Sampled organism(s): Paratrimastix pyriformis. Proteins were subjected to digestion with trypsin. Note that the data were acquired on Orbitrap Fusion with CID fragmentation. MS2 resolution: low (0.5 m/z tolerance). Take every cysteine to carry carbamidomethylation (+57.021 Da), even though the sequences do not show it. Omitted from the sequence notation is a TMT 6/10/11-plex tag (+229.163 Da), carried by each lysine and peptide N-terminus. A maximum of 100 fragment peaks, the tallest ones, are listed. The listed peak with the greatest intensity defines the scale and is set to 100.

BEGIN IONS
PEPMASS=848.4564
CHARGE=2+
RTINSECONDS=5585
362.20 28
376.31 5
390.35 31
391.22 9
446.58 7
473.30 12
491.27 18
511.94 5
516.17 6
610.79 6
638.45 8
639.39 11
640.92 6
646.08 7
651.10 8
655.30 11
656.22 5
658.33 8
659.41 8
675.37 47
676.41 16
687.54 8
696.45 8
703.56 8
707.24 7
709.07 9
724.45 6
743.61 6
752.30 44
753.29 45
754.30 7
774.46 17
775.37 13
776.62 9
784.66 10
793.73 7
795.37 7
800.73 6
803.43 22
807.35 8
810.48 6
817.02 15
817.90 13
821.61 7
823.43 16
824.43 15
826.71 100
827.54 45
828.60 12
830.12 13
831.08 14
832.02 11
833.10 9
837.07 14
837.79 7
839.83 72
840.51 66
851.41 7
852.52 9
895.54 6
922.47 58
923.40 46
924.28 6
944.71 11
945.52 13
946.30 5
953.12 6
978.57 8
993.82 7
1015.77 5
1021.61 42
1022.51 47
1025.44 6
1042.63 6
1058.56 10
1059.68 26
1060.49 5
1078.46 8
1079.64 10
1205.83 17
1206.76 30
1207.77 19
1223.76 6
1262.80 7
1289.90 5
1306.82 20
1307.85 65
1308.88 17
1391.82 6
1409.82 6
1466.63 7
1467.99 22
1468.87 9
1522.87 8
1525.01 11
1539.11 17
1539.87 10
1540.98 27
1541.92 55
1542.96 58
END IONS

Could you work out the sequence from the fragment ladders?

The neutral mass is 1694.898 Da for the 2+ precursor at m/z 848.4564.

y ions read from the C-terminal end; the starting point is water plus a proton (19.018):
y? 675.37: +656.35 = an unassigned stretch
y? 774.46: +99.09 = V
y? 944.71: +170.25 = perhaps A + V, or G + L/I (order unknown)
y? 1058.56: +113.85 = N
y? 1205.83: +147.27 = F
y? 1306.82: +100.99 = T
Intact peptide (MH+) less the final y ion: 389.09 = C(+57.02) with the terminal +229.16

b-ion series, N-terminus onward, starting at 1.007 (a proton):
b1 390.35: +389.34 = C(+57.02) with the terminal +229.16
b2 491.27: +100.92 = T
b3 638.45: +147.18 = F
b4 752.30: +113.85 = N
b5 851.41: +99.11 = V
b6 922.47: +71.06 = A
b7 1021.61: +99.14 = V
b8 1078.46: +56.85 = G
b9 1206.76: +128.30 = Q
b10 1307.85: +101.09 = T
Delta mass, final b ion to full peptide (MH+ minus water): 370.04 = an unassigned stretch

These singly charged ions give only part of the sequence: CTFNVAVGQT[370.04 Da].

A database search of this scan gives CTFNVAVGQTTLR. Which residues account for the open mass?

370.04: TLR, 370.233 by calculation
Calculated mass 1694.898 Da; observed 1694.898 Da.

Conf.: 99%
Peak labels: 675.37 y6; 774.46 y7; 944.71 y9; 1058.56 y10; 1205.83 y11; 1306.82 y12; 390.35 b1; 491.27 b2; 638.45 b3; 752.30 b4; 851.41 b5; 922.47 b6; 1021.61 b7; 1078.46 b8; 1206.76 b9; 1307.85 b10; 1391.82 b11-NH3; 362.20 a1; 724.45 a4; 823.43 a5; 473.30 b2-H2O or y4-NH3; 839.83 prec-H2O(2+); 391.22 b1+i; 676.41 y6+i; 1207.77 b9+i; 1308.88 b10+i